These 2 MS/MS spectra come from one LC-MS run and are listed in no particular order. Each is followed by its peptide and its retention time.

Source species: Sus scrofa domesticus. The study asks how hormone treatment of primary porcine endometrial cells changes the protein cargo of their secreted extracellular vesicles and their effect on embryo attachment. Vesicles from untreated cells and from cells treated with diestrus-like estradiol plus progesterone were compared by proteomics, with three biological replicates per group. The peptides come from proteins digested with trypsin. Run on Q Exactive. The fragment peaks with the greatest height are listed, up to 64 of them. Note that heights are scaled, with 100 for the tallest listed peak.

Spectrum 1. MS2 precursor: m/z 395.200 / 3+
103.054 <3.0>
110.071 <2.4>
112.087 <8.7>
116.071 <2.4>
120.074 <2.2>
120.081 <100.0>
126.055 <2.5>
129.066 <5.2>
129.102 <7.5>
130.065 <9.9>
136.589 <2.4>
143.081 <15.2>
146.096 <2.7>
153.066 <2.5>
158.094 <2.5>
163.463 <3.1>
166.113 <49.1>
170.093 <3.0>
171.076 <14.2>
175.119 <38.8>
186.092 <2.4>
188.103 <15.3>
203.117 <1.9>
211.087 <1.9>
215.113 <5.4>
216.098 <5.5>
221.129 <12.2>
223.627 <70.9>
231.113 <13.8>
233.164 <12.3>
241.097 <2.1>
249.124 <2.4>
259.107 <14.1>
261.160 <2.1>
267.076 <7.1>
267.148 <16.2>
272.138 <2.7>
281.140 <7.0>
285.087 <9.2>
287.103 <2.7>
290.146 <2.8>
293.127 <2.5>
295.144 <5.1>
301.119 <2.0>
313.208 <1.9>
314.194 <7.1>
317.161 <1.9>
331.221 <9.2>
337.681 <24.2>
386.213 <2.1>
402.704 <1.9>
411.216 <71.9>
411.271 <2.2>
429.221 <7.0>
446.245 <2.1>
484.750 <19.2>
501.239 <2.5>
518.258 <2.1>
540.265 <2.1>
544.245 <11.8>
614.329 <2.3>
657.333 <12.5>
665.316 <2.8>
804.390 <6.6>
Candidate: NTFFLDDRR
ID confidence: high, 99%
Close rivals: -
Ion assignments:
112.087 R-NH3 immonium
120.081 F immonium
158.094 y1-NH3
166.113 y2(2+)
175.119 y1
188.103 a2
215.113 y3-NH3(2+)
216.098 b2
221.129 internal-TF-CO
223.627 y3(2+)
231.113 internal-TF-H2O
233.164 internal-FL-CO
249.124 internal-TF
261.160 internal-FL
267.148 internal-FF-CO
272.138 y4-H2O(2+)
281.140 y4(2+)
295.144 internal-FF
313.208 y2-H2O
314.194 y2-NH3
331.221 y2
337.681 y5(2+)
402.704 y6-NH3(2+)
411.216 y6(2+)
429.221 y3-NH3
446.245 y3
484.750 y7(2+)
544.245 y4-NH3
657.333 y5-NH3
tR = 47.4 min

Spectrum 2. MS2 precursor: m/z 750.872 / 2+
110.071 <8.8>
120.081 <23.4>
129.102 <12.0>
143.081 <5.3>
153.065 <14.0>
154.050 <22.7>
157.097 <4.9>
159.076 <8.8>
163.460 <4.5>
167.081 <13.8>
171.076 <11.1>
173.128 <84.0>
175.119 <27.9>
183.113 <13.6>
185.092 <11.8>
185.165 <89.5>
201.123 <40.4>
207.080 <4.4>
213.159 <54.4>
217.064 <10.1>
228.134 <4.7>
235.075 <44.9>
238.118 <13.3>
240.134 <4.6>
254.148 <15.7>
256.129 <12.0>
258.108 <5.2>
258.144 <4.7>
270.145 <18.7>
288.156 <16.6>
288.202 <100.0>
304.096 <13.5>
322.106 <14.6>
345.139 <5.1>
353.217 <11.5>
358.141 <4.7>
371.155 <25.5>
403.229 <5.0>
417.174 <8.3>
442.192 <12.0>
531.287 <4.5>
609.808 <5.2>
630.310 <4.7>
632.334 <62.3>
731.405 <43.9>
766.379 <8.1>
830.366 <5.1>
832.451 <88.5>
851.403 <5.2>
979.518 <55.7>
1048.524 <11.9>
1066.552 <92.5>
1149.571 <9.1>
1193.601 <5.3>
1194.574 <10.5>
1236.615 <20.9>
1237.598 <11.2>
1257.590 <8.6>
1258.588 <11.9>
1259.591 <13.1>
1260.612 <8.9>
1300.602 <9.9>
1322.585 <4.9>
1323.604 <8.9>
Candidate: SLSM[Oxidation]SFTVTQDIR
ID confidence: high, 99%
Close rivals: -
Ion assignments:
120.081 F immonium
173.128 a2
175.119 y1
183.113 b2-H2O
201.123 b2
207.080 internal-SM[Oxidation]-CO
217.064 internal-SM[Oxidation]-H2O
235.075 internal-SM[Oxidation]
270.145 b3-H2O
288.156 b3
288.202 y2
304.096 internal-SM[Oxidation]S-H2O
322.106 internal-SM[Oxidation]S
345.139 internal-TQD
403.229 y3
531.287 y4
632.334 y5
731.405 y6
832.451 y7
851.403 b8-H2O
979.518 y8
1066.552 y9
1236.615 y11-CH4SO
tR = 58.0 min